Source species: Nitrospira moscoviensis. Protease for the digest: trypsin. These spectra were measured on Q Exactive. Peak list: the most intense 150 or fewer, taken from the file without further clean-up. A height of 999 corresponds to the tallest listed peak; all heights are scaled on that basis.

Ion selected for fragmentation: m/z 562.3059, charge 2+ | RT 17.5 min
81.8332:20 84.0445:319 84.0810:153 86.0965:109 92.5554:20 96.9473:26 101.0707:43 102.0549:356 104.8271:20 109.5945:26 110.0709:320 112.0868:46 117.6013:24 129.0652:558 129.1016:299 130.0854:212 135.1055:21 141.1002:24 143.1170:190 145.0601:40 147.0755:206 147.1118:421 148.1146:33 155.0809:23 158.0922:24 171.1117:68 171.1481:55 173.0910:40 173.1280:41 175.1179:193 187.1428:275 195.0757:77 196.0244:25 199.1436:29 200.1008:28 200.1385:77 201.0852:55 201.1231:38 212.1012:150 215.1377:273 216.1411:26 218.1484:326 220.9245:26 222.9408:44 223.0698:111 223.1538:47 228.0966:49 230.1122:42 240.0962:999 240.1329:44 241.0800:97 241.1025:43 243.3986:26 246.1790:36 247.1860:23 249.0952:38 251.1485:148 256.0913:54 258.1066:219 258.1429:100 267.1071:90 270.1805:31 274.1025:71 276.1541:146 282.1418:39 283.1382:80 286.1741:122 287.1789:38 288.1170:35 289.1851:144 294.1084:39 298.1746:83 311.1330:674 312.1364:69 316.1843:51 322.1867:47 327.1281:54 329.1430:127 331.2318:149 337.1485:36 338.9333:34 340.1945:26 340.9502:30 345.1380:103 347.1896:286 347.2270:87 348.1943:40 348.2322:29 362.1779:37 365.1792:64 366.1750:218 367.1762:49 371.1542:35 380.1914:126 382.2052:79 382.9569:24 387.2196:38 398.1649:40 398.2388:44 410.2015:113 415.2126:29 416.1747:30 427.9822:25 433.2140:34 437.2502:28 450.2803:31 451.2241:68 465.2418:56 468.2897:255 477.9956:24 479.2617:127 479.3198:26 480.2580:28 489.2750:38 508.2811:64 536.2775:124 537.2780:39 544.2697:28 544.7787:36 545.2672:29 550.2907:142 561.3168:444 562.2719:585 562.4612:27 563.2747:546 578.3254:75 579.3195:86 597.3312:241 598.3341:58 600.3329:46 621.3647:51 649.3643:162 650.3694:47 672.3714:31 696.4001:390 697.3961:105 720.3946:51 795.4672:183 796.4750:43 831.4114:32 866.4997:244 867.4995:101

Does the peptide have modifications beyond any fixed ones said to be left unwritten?
No, there is none to report.

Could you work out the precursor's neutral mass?
In daltons, 1122.597, from (m/z − 1.00728) × 2.

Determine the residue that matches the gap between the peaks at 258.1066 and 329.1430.
Observed 71.0364, residue mass 71.0371, matched to alanine (A).

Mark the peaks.
b(2)-H2O 240.0962
b(3)-H2O 311.1330
y(1) 147.1118
y(6) 696.4001
a(1) 102.0549
y(2) 218.1484
Imm-H 110.0709
Imm-E-H2O 84.0445
y(1)-H2O 129.1016
y(4) 468.2897
y(8) 866.4997
y(5) 597.3312
b(2) 258.1066
int VEH 366.1750
y(1)-NH3 130.0854
int AV-CO 143.1170
y(7) 795.4672
Imm-K-NH3 84.0810
y(3) 331.2318
int HL 251.1485
b(3) 329.1430
int VEHL 479.2617
int EHL 380.1914
b(4)-H2O 410.2015
Imm-L/I 86.0965
y(8) 13C 867.4995
b(2)-NH3 241.0800
int EH 267.1071
y(5)-H2O 579.3195
y(2)-H2O 200.1385
b(3)-H2O 13C 312.1364
int AV 171.1117
int EHLA 451.2241
y(5) 13C 598.3341
int VVEH 465.2418
int VV-CO 171.1481
int VEH 13C 367.1762
int HL-CO 223.1538
int HLA 322.1867
y(7) 2+ 398.2388
Imm-Q 101.0707
y(7) 13C 796.4750
a(2) 230.1122
y(2)-NH3 201.1231
y(9)-NH3 2+ 489.2750
int EH-H2O 249.0952
int EHL-H2O 362.1779
y(1) 13C 148.1146
y(4)-H2O 450.2803
int AVV 270.1805
int VV 199.1436
int QA 200.1008

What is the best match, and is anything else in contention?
{"EQAVVEHLAK": "99%"}

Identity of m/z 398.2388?
m/z: 398.2388 | Ion: y(7) 2+ | Description: the last 7 residues (VVEHLAK), charge 2+

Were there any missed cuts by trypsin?
None were missed.